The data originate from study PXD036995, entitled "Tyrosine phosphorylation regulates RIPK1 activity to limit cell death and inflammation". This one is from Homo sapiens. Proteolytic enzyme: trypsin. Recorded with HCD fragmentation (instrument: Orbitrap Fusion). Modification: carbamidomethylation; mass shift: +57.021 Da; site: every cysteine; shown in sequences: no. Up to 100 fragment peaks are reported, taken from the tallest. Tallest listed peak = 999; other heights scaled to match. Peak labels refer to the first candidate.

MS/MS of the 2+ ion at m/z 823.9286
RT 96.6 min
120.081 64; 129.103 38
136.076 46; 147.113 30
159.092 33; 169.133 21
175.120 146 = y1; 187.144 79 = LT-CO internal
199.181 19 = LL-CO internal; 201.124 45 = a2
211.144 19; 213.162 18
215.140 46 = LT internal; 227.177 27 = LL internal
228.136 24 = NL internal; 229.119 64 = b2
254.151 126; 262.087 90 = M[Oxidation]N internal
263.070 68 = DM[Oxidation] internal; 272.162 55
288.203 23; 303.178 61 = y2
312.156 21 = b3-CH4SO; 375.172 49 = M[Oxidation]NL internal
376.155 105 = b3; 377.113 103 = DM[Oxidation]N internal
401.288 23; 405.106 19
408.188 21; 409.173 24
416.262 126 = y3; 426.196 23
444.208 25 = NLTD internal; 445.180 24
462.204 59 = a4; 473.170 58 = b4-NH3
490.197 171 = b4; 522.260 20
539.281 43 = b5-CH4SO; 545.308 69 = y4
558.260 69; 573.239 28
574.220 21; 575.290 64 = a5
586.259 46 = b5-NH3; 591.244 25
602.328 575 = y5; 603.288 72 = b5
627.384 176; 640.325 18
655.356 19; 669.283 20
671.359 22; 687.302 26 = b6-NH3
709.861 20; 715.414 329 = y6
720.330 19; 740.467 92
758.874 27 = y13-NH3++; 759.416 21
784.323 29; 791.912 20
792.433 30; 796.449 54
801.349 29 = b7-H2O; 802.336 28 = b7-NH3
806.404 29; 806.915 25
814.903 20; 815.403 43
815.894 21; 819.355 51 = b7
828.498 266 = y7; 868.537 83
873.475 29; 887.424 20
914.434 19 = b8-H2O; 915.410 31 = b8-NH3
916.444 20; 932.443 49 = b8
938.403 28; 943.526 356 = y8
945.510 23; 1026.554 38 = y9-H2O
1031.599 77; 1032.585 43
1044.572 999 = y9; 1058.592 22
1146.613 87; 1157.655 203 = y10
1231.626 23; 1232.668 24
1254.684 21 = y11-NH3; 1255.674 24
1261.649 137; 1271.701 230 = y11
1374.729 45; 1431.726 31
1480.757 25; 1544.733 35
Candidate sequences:
1. IDM[Oxidation]NLTDLLGELQR (confident)
Modifications: oxidation on M3 | Molecular formula: C69H119N19O25S | Monoisotopic mass: 1645.8345 Da | Explained intensity: 69% | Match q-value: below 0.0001 | Neutral mass: 1645.843 Da | Order taken from the database: I1-D2
Apparently also in the isolation window: ASLLDDYQLPEILR, 2+, precursor 823.45. Ions: b3 272.162, y2 288.203, y3 401.288, y5 627.384, y6 740.467, y8 1031.599, y9 1146.613, y10 1261.649, y11 1374.729